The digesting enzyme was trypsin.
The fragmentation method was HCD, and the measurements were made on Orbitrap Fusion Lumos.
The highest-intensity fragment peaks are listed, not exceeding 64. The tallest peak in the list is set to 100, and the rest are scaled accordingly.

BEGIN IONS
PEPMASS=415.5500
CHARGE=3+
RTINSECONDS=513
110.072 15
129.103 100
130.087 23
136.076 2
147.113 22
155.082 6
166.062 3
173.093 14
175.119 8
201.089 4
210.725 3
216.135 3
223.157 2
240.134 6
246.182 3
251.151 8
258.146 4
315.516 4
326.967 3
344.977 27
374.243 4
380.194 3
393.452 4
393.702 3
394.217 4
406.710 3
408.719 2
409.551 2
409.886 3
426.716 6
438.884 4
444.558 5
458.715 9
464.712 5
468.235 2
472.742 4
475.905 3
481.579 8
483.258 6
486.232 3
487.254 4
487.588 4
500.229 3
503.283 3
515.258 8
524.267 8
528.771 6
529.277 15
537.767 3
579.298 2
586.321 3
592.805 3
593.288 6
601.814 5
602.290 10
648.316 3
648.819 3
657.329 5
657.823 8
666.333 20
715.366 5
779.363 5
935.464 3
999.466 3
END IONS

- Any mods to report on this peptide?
  Yep: oxidation on M6.

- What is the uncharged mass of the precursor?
  M = (m/z − 1.00728) × 3 = 1243.628 Da.

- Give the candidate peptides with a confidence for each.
  - SKLHEM[Oxidation]EGAVK	99%

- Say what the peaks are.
  110.07 [imm(H)]; 129.10 [y1-H2O]; 130.09 [y1-NH3]; 147.11 [y1]; 216.14 [b2]; 246.18 [y2]; 374.24 [y4]; 380.19 [internal LHE]; 394.22 [precursor-CH4SO(3+)]; 409.55 [precursor-H2O(3+)]; 409.89 [precursor-H2O(3+)+i]; 426.72 [y8-CH4SO(2+)]; 458.72 [y8(2+)]; 464.71 [b8(2+)]; 483.26 [y9-CH4SO(2+)]; 500.23 [b9(2+)]; 503.28 [y5]; 515.26 [y9(2+)]; 579.30 [y10(2+)]; 586.32 [y6-CH4SO]; 715.37 [y7-CH4SO]; 779.36 [y7]; 935.46 [b9-CH4SO]; 999.47 [b9]

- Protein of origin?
  Myosin-11 (MYH11, P35749), residues 1799 to 1809.

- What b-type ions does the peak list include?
  b2, b8 and b9.